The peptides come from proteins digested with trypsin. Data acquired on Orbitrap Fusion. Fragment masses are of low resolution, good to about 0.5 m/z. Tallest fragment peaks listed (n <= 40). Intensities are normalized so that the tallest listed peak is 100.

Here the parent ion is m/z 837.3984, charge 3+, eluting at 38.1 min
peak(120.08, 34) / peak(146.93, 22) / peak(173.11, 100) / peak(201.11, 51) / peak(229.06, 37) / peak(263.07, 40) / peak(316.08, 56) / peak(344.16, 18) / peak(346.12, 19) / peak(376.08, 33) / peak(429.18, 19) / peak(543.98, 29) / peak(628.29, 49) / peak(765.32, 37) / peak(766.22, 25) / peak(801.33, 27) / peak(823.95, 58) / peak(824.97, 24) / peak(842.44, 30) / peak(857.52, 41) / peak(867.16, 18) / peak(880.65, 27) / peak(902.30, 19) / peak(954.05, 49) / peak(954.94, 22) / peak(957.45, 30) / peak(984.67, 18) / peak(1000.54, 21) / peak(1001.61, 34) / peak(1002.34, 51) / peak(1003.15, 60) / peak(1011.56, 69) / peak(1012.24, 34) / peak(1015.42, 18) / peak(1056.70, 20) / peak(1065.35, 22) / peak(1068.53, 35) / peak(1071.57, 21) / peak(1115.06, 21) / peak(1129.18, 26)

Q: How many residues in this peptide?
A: It contains 20 residues.

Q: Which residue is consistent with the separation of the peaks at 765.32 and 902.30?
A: Peak-to-peak difference 136.98; matches histidine (H), residue mass 137.06.

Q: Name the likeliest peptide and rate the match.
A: FDIIDFLFSMSEYHHPENIR, 99%

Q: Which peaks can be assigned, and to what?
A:
| m/z | ion |
|---|---|
| 628.29 | y5 |
| 765.32 | y6 |
| 902.30 | y7 |
| 1065.35 | y8 |
| 823.95 | y13(2+) |
| 880.65 | y14(2+) |
| 954.05 | y15(2+) |
| 263.07 | b2 |
| 376.08 | b3 |
| 1011.56 | y16(2+) or b8 |
| 120.08 | imm. F |